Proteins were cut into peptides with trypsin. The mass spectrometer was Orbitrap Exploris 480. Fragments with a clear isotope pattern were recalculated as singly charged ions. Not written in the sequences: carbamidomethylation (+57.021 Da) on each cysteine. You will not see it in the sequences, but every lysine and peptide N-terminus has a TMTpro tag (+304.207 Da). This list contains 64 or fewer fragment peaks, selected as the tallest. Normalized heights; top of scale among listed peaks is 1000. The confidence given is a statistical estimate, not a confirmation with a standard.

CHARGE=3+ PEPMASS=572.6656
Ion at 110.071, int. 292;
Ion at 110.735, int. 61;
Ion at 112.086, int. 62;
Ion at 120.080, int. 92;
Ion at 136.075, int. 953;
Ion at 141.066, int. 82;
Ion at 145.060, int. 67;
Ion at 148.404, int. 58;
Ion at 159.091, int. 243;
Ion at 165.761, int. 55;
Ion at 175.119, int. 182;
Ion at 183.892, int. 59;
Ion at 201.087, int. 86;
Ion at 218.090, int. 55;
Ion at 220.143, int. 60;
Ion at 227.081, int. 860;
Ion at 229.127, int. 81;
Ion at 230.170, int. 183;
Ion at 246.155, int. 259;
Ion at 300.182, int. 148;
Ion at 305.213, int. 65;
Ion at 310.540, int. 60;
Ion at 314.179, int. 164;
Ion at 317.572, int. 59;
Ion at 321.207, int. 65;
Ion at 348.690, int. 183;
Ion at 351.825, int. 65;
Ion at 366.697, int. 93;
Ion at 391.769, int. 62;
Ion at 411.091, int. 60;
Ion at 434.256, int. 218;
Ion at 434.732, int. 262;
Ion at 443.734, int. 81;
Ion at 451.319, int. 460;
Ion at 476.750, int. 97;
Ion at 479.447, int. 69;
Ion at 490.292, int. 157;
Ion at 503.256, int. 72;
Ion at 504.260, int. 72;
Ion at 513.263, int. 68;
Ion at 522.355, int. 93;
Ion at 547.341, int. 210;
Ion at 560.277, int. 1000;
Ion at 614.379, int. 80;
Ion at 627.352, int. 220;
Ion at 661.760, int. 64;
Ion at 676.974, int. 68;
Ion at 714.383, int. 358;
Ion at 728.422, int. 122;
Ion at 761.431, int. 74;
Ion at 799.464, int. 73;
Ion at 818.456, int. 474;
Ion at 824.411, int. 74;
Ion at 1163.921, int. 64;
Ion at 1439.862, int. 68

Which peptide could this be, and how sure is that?
EIVDGVANYK, very high, 99%

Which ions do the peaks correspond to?
y1: 451.319
y2: 614.379
y3: 728.422
y4: 799.464
b1: 434.256
b2: 547.341
b4: 761.431
b5: 818.456
imm. Y: 136.075
tag ion: 305.213

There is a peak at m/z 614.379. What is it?
The peak at m/z 614.379 is assigned to y2, which represents the last 2 residues (YK), charge 1+.

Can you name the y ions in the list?
y1, y2, y3 and y4.

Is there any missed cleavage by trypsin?
No, none.